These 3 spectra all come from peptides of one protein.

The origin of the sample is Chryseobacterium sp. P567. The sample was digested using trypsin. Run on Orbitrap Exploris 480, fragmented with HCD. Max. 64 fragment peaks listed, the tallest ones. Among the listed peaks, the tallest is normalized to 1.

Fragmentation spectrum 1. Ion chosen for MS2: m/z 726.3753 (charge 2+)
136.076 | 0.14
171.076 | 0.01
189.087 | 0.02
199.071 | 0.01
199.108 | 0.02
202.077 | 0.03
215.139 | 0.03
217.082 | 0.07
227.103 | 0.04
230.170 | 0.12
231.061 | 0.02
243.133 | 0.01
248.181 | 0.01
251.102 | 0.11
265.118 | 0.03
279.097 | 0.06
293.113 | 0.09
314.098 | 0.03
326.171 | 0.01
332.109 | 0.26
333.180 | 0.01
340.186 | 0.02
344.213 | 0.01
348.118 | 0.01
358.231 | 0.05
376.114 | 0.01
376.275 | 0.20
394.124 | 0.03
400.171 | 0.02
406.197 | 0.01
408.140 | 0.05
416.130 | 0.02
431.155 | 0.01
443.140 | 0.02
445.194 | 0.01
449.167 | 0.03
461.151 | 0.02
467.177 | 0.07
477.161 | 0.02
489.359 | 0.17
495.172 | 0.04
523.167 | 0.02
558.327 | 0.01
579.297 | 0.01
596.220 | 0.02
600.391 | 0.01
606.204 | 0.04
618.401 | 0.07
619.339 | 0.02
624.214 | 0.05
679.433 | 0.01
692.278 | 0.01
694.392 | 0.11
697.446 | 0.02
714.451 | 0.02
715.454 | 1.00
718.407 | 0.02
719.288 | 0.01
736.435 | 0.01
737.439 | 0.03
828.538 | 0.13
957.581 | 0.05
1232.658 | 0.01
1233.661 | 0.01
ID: TDDYELPEIK(tmt)
How sure: 0.99
Other possibilities: none close
Fragment annotation: {"imm Y": 136.076, "a2+": 189.087, "b2-H2O+": 199.071, "internal PE-CO": 199.108, "internal EL-CO": 215.139, "b2+": 217.082, "internal PE": 227.103, "intact tag": 230.170, "internal DD": 231.061, "internal EL": 243.133, "internal DY-CO": 251.102, "internal YE-CO": 265.118, "internal DY": 279.097, "internal YE": 293.113, "b3-H2O+": 314.098, "b3+": 332.109, "internal ELP": 340.186, "y1+": 376.275, "internal DDY": 394.124, "internal YEL": 406.197, "internal DYE": 408.140, "a4+": 467.177, "b4-H2O+": 477.161, "y2+": 489.359, "b4+": 495.172, "internal DDYE": 523.167, "a5+": 596.220, "y3-H2O+": 600.391, "b5-H2O+": 606.204, "y3+": 618.401, "b5+": 624.214, "y4-H2O+": 697.446, "y4+": 715.454, "b6-H2O+": 719.288, "y5+": 828.538, "y6+": 957.581}

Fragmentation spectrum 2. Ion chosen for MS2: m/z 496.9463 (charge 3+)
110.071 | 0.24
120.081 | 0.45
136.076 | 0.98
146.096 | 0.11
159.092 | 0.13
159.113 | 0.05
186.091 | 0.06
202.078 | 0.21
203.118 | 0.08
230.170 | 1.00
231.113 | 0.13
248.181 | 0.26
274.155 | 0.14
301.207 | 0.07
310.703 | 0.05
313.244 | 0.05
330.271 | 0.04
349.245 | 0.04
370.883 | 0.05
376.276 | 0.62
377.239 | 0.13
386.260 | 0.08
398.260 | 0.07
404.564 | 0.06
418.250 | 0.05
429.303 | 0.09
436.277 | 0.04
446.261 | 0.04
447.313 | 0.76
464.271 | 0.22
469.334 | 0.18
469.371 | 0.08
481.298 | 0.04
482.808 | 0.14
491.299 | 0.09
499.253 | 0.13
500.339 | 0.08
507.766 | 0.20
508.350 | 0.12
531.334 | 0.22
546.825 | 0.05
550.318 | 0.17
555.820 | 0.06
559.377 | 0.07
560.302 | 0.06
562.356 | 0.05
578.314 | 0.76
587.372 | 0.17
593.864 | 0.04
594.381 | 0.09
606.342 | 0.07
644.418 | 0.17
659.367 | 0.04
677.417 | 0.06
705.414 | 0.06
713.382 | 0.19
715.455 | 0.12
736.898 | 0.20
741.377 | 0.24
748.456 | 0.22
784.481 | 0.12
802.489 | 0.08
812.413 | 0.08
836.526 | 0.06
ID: (tmt)-FSNYAT(-h2o)FAK(tmt)
How sure: 0.90
Other possibilities: none close
Fragment annotation: {"imm F": 120.081, "imm Y": 136.076, "internal T(-h2o)F-CO": 203.118, "intact tag": 230.170, "internal T(-h2o)F": 231.113, "a1+": 349.245, "y1+": 376.276, "b1+": 377.239, "y2-H2O+": 429.303, "a2+": 436.277, "b2-H2O+": 446.261, "y2+": 447.313, "b2+": 464.271, "a3+": 550.318, "b3-H2O+": 560.302, "b3+": 578.314, "y3+": 594.381, "y4+": 677.417, "a4+": 713.382, "b4+": 741.377, "y5+": 748.456, "b5+": 812.413}

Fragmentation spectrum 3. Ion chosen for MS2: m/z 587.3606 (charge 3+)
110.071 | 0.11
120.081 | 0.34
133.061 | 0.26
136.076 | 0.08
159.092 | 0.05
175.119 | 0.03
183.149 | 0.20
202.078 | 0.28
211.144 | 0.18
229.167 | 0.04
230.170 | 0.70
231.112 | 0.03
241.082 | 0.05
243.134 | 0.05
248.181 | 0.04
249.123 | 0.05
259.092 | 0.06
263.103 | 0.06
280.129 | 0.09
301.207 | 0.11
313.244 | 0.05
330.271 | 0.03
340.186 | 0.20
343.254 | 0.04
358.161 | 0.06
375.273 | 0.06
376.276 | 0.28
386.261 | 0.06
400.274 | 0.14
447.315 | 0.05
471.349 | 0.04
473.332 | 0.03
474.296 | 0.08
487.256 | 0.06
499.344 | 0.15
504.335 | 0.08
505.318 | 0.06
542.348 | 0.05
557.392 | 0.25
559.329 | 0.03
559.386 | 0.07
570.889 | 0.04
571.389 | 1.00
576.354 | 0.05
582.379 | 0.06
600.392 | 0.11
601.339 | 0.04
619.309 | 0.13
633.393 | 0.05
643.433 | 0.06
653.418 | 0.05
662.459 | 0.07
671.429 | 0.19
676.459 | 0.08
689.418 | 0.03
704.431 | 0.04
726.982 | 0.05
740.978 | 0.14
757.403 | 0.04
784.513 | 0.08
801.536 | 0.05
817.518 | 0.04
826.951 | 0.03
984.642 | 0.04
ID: (tmt)-AVVTAIK(tmt)PLEFN
How sure: 0.99
Other possibilities: none close
Fragment annotation: {"imm F": 120.081, "y1+": 133.061, "internal PL-CO": 183.149, "internal PL": 211.144, "intact tag": 230.170, "internal LE": 243.134, "y2-NH3+": 263.103, "y2+": 280.129, "b1+": 301.207, "internal PLE": 340.186, "b2+": 400.274, "a3+": 471.349, "internal PLEF": 487.256, "b3+": 499.344, "b7++": 571.389, "b4-H2O+": 582.379, "b4+": 600.392, "y5+": 619.309, "a5+": 643.433, "b5-H2O+": 653.418, "b5+": 671.429, "b9++": 676.459, "b10++": 740.978, "b6+": 784.513}

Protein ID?
DUF5689 domain-containing protein (EU348_17615, A0A411DR90, Chryseobacterium indologenes).

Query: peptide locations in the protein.
TDDYELPEIK (25-34), AVVTAIKPLEFN (166-177), FSNYATFAK (232-240).

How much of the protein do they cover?
The peptides cover 31 of the 468 residues, i.e. 7%.